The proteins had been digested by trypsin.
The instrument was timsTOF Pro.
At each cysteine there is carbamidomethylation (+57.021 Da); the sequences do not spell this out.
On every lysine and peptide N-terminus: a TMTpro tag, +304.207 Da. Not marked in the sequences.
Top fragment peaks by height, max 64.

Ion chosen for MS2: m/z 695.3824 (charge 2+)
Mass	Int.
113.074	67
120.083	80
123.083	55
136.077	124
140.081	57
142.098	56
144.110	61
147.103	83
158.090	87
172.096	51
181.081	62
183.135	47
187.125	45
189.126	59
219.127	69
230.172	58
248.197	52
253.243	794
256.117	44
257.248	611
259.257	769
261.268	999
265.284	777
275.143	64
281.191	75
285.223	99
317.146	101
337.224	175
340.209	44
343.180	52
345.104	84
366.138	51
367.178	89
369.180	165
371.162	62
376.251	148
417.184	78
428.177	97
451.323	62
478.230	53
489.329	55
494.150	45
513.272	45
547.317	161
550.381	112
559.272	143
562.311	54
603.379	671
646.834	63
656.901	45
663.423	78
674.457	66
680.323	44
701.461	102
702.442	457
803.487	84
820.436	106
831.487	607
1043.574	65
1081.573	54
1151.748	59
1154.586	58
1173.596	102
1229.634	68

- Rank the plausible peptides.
  ALNVEPDGTGL
Confidence: firm, 99%

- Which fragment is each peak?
  - 189.13: y(2)
- 559.27: y(6)
- 376.25: b(1)
- 489.33: b(2)
- 603.38: b(3)
- 702.44: b(4)
- 831.49: b(5)
- 1043.57: b(7)
- 428.18: internal-PDGTG

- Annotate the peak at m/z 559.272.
  The peak at m/z 559.272 is y(6): the last 6 residues (PDGTGL), charge 1+.

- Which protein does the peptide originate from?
  Peroxiredoxin-5 (Prdx5, G3I887), residues 191 to 201.

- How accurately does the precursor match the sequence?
  Calculated m/z: 695.3809; error: +2.2 ppm.